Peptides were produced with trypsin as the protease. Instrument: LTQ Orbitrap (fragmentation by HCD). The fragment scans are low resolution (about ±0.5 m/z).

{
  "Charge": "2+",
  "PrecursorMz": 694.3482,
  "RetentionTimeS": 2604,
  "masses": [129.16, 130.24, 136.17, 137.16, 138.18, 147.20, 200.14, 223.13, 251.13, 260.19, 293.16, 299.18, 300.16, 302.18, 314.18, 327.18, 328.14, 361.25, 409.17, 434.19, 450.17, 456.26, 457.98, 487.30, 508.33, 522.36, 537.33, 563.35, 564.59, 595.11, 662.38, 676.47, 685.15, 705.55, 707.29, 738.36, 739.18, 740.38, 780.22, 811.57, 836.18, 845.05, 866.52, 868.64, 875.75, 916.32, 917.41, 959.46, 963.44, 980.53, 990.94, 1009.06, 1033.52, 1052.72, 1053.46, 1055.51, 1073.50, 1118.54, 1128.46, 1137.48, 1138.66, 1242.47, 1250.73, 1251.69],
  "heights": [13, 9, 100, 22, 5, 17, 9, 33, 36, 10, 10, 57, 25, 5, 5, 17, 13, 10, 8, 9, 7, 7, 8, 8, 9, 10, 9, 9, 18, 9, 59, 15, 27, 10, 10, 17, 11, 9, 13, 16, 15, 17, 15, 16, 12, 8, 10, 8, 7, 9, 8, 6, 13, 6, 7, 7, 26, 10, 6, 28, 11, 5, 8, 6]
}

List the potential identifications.
HLM(+15.99)DNLGTETLK
ID confidence: confident

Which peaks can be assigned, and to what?
y1	147.20
y2	260.19
y3	361.25
y8	875.75
y10	1137.48
y11	1250.73
b2	251.13
b10	1128.46
y1-H2O	129.16
b7-NH3	780.22
a2	223.13
y10 isotope	1138.66
y11 isotope	1251.69

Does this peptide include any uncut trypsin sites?
No site was missed.

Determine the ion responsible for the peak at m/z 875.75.
Identity of m/z 875.75: y8 - the last 8 residues (NLGTETLK), charge 1+.

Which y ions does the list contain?
y1, y2, y3, y8, y10 and y11.